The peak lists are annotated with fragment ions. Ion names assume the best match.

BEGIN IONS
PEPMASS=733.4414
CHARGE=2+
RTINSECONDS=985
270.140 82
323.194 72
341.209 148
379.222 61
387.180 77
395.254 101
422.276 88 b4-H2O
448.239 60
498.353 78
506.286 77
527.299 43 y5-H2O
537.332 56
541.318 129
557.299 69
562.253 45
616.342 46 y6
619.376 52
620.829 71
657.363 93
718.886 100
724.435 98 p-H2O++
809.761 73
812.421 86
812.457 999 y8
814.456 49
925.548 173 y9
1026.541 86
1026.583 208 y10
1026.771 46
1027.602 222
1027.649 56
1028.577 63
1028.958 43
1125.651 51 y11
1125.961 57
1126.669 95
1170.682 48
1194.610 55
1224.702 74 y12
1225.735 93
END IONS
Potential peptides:
- QLVVTLPVALADAR (strong, 90%)
Chemical formula: C66H116N18O19
Monoisotopic mass: 1464.8664 Da
Bond coverage: 6 of 13
From protein: Protein kintoun (Dnaaf2, Q8BPI1)
Observed mass: 1464.868 Da

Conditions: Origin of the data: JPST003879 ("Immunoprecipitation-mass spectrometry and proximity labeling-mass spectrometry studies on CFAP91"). Source species: Mus musculus. Sample conditions: method: nanoLC-MS/MS, timsTOF Pro. The digestion used trypsin.